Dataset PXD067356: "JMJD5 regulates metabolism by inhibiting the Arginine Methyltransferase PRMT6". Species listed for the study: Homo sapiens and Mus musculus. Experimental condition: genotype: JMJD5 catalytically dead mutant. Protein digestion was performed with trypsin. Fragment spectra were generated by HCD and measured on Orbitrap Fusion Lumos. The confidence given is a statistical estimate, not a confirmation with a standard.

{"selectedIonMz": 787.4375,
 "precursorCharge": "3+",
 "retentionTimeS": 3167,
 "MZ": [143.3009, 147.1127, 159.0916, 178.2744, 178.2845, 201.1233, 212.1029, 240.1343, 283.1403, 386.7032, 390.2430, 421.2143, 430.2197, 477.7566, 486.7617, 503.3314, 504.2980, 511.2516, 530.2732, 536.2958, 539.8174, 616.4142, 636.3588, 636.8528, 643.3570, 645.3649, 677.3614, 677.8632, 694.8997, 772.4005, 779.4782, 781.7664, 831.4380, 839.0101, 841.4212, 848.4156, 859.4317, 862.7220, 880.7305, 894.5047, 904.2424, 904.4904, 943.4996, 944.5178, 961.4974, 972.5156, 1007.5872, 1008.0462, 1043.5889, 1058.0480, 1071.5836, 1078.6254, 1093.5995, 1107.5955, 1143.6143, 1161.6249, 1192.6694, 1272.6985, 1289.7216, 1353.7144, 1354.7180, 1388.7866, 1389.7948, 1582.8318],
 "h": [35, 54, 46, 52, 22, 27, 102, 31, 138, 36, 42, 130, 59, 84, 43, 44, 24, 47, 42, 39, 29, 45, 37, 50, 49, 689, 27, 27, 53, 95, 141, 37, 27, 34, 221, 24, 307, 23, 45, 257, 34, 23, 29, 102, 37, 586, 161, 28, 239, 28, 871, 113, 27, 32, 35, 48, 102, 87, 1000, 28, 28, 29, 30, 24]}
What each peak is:
- 147.1127: y(1) +K
- 503.3314: y(4) +RTV
- 616.4142: y(5) +I
- 779.4782: y(6) +Y
- 390.2430: y(6)^2
- 894.5047: y(7) +D
- 1007.5872: y(8) +L
- 504.2980: y(8)^2
- 1078.6254: y(9) +A
- 539.8174: y(9)^2
- 1192.6694: y(10) +N
- 1289.7216: y(11) +P
- 645.3649: y(11)^2
- 1388.7866: y(12) +V
- 694.8997: y(12)^2
- 530.2732: b(4)
- 643.3570: b(5) +L
- 772.4005: b(6) +E
- 386.7032: b(6)^2
- 859.4317: b(7) +S
- 430.2197: b(7)^2
- 972.5156: b(8) +L
- 486.7617: b(8)^2
- 1071.5836: b(9) +V
- 536.2958: b(9)^2
- 1353.7144: b(12) +PNA
- 677.3614: b(12)^2
- 1107.5955: b(19)^2
- 1272.6985: y(11)-NH3
- 636.3588: y(11)-H2O^2
- 636.8528: y(11)-NH3^2
- 1093.5995: y(19)-H2O^2
- 841.4212: b(7)-H2O
- 421.2143: b(7)-H2O^2
- 477.7566: b(8)-H2O^2
- 831.4380: a(7)
- 944.5178: a(8)
- 1043.5889: a(9)
- 781.7664: precursor-NH3^3
- 201.1233: SL internal
- 212.1029: PN internal
- 283.1403: PNA internal
- 511.2516: PNALD internal
- 677.8632: b(12)^2 isotope
- 1354.7180: b(12) isotope
- 1389.7948: y(12) isotope
Proposed peptides:
  RFPELESLVPNALDYIRTVK (very strong)
Molecular formula: C108H174N28O31
Precursor mass error: +0.3 ppm
Bonds covered: 14 of 19
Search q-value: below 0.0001
Precursor neutral mass: 2359.291 Da
Order not shown by the fragments: R1-E4, R17-V19